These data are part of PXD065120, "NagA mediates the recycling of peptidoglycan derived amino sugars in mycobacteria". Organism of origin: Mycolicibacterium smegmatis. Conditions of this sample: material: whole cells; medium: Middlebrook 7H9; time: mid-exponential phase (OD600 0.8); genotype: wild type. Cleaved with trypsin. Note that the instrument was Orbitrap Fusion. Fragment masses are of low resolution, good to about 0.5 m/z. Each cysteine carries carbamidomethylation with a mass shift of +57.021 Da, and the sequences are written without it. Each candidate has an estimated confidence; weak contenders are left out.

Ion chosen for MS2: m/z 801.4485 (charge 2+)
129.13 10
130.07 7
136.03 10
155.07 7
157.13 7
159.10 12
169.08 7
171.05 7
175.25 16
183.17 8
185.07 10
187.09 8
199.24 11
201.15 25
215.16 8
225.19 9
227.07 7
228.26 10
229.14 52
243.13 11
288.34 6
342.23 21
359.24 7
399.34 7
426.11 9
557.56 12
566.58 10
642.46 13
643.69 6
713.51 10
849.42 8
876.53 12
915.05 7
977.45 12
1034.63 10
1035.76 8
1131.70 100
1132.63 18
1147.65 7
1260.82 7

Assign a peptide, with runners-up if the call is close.
VELEPGTYAGLLALR
Match probability: 0.99

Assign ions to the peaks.
175.25 y1+, 288.34 y2+, 359.24 y3+, 642.46 y6+, 713.51 y7+, 876.53 y8+, 977.45 y9+, 1034.63 y10+, 1131.70 y11+, 566.58 y11++, 1260.82 y12+, 229.14 b2+, 342.23 b3+, 157.13 y1-H2O+, 557.56 y11-H2O++, 201.15 a2+, 136.03 immonium Y, 1035.76 y10+ 13C, 1132.63 y11+ 13C

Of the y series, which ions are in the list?
y1, y2, y3, y6, y7, y8, y9, y10, y11 and y12.

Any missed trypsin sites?
Missed cleavages: none.